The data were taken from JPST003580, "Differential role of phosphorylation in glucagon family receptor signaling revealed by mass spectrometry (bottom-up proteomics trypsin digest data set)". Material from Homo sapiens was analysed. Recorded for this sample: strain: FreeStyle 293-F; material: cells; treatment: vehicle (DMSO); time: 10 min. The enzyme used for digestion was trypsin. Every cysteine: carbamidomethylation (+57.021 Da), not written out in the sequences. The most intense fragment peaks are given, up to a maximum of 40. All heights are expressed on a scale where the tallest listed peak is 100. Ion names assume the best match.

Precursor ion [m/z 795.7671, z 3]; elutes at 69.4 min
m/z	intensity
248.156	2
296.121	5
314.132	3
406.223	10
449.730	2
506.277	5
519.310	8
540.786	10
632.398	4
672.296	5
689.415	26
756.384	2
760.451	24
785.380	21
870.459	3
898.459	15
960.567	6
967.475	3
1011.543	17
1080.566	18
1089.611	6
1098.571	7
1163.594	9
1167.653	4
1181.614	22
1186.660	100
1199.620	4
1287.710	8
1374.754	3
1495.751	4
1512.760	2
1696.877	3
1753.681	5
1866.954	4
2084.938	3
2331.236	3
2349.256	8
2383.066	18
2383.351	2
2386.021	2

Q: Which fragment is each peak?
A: 248.156 (y2), 406.223 (y4), 519.310 (y5), 632.398 (y6), 689.415 (y7), 760.451 (y8), 960.567 (y10), 1089.611 (y11), 1186.660 (y12), 1287.710 (y13), 1374.754 (y14), 672.296 (b5), 785.380 (b6), 898.459 (b7), 449.730 (b7²⁺), 1011.543 (b8), 506.277 (b8²⁺), 1098.571 (b9), 1199.620 (b10), 1512.760 (b13), 1696.877 (b15), 1866.954 (b17), 1080.566 (b9-H2O), 540.786 (b9-H2O²⁺), 1181.614 (b10-H2O), 296.121 (PES-H2O internal), 314.132 (PES internal)

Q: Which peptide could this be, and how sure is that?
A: EEHLYILISTPESLAGILGTTK
Confidence: secure, 99%